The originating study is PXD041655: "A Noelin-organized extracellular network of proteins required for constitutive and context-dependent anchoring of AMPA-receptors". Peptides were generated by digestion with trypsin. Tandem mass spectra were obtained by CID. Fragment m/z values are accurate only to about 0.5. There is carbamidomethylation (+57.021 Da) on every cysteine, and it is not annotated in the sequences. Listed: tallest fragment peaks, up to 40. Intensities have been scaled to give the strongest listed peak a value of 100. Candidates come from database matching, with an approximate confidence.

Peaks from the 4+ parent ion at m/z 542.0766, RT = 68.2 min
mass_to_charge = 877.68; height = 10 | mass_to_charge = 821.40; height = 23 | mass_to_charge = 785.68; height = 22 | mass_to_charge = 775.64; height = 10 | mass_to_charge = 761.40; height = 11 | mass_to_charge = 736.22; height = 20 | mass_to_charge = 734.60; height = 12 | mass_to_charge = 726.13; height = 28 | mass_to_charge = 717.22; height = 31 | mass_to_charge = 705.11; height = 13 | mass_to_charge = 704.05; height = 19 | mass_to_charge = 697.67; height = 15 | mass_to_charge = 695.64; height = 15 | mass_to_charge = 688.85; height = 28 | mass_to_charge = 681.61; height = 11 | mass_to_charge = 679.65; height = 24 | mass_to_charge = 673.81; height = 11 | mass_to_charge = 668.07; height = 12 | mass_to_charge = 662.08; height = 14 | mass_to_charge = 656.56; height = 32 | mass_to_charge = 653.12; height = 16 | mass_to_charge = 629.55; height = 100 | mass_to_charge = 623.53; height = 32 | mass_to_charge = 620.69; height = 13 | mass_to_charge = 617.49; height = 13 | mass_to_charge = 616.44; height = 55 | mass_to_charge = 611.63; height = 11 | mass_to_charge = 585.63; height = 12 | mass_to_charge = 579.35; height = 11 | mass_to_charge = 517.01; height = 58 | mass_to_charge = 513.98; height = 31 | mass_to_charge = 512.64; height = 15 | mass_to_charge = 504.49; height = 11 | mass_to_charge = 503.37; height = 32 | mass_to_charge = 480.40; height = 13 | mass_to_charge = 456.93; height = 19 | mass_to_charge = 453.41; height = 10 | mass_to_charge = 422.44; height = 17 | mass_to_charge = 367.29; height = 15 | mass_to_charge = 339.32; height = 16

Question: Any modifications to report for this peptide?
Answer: No.

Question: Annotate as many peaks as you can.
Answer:
- y4, 503.37
- y5 +L, 616.44
- y12++, 679.65
- y13++ +L, 736.22
- y14++ +V, 785.68
- y15++ +A, 821.40
- y16++ +L, 877.68
- y16+++, 585.63
- y17+++ +N, 623.53
- y18+++ +V, 656.56
- b7, 695.64
- b13++, 697.67
- b14++ +G, 726.13
- b15++ +V, 775.64
- b6-NH3, 579.35
- b14-H2O++, 717.22
- y4 isotope, 504.49
- y5 isotope, 617.49

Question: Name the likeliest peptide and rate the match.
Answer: {"TPVNLAVLKLSEQGVLDKLK": 0.99}

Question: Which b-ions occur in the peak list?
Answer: b7, b13, b14 and b15.

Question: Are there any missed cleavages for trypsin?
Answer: Missed after K9 and K18; count 2.

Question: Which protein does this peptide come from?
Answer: Isoform 3 of Glutamate receptor 2 (Gria2, P23819-3, Mus musculus), residues 803 to 822 (not unique: other genes encoding it, 2).

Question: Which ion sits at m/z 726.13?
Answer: m/z 726.13, ion b14++, the first 14 residues (TPVNLAVLKLSEQG), charge 2+.